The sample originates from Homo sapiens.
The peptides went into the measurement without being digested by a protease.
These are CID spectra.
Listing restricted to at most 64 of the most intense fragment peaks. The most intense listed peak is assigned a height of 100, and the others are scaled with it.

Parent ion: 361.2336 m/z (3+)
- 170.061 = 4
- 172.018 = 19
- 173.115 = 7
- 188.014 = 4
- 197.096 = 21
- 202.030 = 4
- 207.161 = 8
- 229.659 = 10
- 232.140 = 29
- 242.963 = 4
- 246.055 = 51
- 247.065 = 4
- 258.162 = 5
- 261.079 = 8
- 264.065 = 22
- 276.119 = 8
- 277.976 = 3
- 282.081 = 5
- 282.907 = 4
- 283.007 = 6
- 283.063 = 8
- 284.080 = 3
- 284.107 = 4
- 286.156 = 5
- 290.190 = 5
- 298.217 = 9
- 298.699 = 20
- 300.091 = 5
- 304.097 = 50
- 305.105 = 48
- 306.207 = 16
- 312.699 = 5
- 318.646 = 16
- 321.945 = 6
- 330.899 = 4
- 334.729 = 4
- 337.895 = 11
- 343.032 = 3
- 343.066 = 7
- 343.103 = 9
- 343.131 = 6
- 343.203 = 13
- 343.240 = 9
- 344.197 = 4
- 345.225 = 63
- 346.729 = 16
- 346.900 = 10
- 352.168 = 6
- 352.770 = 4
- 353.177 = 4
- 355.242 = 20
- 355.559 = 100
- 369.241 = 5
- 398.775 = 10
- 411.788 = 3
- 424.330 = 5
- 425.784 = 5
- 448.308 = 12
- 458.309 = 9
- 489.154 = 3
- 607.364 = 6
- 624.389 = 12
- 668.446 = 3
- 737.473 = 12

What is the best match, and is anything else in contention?
#1 WVKPIIIGR | 0.99

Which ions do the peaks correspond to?
* 232.140 = y2
* 345.225 = y3
* 173.115 = y3++
* 458.309 = y4
* 229.659 = y4++
* 668.446 = y6
* 334.729 = y6++
* 398.775 = y7++
* 448.308 = y8++
* 286.156 = b2
* 624.389 = b5
* 312.699 = b5++
* 737.473 = b6
* 369.241 = b6++
* 425.784 = b7++
* 607.364 = b5-NH3
* 258.162 = a2
* 355.559 = precursor-NH3+++

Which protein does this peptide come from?
Isocitrate dehydrogenase [NADP] cytoplasmic (IDH1, O75874), residues 124 to 132.

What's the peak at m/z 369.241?
That's b6++ at m/z 369.241, in other words the first 6 residues (WVKPII), charge 2+.

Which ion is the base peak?
At m/z 355.559: precursor-NH3+++, corresponding to the whole peptide after loss of ammonia.